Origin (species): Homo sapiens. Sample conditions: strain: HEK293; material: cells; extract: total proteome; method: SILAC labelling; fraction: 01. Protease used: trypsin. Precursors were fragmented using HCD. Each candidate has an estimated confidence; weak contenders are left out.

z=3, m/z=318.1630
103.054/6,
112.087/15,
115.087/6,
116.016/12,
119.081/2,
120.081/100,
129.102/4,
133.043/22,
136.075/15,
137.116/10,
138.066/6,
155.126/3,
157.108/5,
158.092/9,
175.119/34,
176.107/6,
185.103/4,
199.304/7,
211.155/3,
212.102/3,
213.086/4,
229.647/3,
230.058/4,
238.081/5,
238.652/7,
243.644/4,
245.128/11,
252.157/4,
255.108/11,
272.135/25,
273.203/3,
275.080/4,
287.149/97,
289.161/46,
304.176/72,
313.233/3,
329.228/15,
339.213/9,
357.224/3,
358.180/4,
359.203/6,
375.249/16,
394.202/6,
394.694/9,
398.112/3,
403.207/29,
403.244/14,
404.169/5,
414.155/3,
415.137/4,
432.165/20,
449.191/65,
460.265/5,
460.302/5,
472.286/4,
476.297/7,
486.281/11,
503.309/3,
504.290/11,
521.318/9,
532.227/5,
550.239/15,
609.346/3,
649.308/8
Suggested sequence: FRVTC[Carbamidomethyl]NR
Certainty: 99%
Close rivals: none found
Chemical formula: C39H65N15O11S; Monoisotopic mass: 951.4709 Da; Share of listed intensity explained: 76%; Protein: tRNA (guanine(6)-N(2))-methyltransferase THUMP3 (THUMPD3, Q9BV44); Protein positions: 227-233; Protein's organism: Homo sapiens; Precursor neutral mass: 951.467 Da
Annotated peaks: y1 at 175.119, y2 at 289.161, y3 at 449.191, y4 at 550.239, y5 at 649.308, y6 2+ at 403.207, b2 at 304.176, b3 at 403.244, b4 at 504.290, y1-H2O at 157.108, y1-NH3 at 158.092, y2-NH3 at 272.135, y3-NH3 at 432.165, y4-H2O at 532.227, y6-H2O 2+ at 394.202, y6-NH3 2+ at 394.694, b2-NH3 at 287.149, b4-H2O at 486.281, b4-H2O 2+ at 243.644, a3 at 375.249, a4 at 476.297, C[Carbamidomethyl]N internal at 275.080, RVT-H2O internal at 339.213, RVT internal at 357.224, imm R-NH3 at 112.087, imm F at 120.081, imm C(cam) at 133.043